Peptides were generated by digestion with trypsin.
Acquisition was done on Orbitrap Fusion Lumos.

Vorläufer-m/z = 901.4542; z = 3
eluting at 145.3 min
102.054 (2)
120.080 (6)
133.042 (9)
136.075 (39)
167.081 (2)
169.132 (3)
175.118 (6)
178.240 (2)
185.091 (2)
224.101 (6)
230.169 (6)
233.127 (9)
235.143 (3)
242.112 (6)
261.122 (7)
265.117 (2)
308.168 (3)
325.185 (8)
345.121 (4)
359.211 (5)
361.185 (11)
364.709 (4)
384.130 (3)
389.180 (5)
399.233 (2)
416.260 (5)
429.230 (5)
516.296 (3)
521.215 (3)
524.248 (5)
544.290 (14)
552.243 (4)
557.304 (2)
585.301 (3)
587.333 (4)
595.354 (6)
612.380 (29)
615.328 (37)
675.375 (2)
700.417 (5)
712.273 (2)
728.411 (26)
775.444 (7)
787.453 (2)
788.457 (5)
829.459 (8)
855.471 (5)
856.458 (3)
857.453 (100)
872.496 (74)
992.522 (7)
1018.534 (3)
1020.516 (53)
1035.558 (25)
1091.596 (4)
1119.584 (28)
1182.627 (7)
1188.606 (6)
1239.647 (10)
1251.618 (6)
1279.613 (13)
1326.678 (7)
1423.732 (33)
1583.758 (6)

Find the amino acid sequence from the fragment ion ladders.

In neutral form, the 3+ precursor at m/z 901.4542 has a mass of 2701.341 Da.

y series read C-terminus first; origin at water plus a proton (19.018):
y1 175.118: +156.100 = R
y3 416.260: +241.142 = a gap that fits L/I + Q (order open)
y5 612.380: +196.120 = a gap that fits P + V (order open)
y6 775.444: +163.064 = Y
y7 872.496: +97.052 = P
y8 1035.558: +163.062 = Y
y9 1182.627: +147.069 = F
y10 1239.647: +57.020 = G
y11 1326.678: +87.031 = S
y12 1423.732: +97.054 = P
y13 1583.758: +160.026 = C(+57.02)
MH+ minus the last y ion: 1118.59 = residues left unassigned

b ladder (N-terminus first), start = proton (1.007):
b1 359.211: +358.204 = E with the terminal +229.16
b3 544.290: +185.079 = a gap that fits A + N, or G + Q (order open)
b4 615.328: +71.038 = A
b5 728.411: +113.083 = L/I
b6 857.453: +129.042 = E
b7 1020.516: +163.063 = Y
b8 1119.584: +99.068 = V
b9 1279.613: +160.029 = C(+57.02)

Sequence with mass gaps: [+229.1629]-E{185.079}ALEYVC[+57.0215]PSGFYPY{196.120}{241.142}R. Any L could be I.

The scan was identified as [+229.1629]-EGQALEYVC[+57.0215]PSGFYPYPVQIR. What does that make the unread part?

185.079 = GQ (calculated 185.080)
196.120 = PV (calculated 196.121)
241.142 = QI (calculated 241.143)
The peptide's calculated mass is 2701.341 Da.

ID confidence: 0.99
Peak annotations:
102.054  immonium E
120.080  immonium F
133.042  immonium C(cam)
136.075  immonium Y
167.081  internal-PS-H2O
175.118  y1
185.091  internal-PS
224.101  internal-PSG-H2O
230.169  intact tag
233.127  internal-YP-CO
242.112  internal-PSG
261.122  internal-YP
325.185  internal-PVQ
345.121  internal-C[+57.0215]PS
359.211  b1
389.180  internal-PSGF
399.233  y3-NH3
416.260  y3
516.296  a3
544.290  b3
552.243  internal-PSGFY
585.301  internal-PYPVQ
587.333  a4
595.354  y5-NH3
612.380  y5
615.328  b4
700.417  a5
728.411  b5
775.444  y6
829.459  a6
855.471  y7-NH3
857.453  b6
872.496  y7
992.522  a7
1018.534  y8-NH3
1020.516  b7
1035.558  y8
1091.596  a8
1119.584  b8
1182.627  y9
1239.647  y10
1251.618  a9
1279.613  b9
1326.678  y11
1423.732  y12
1583.758  y13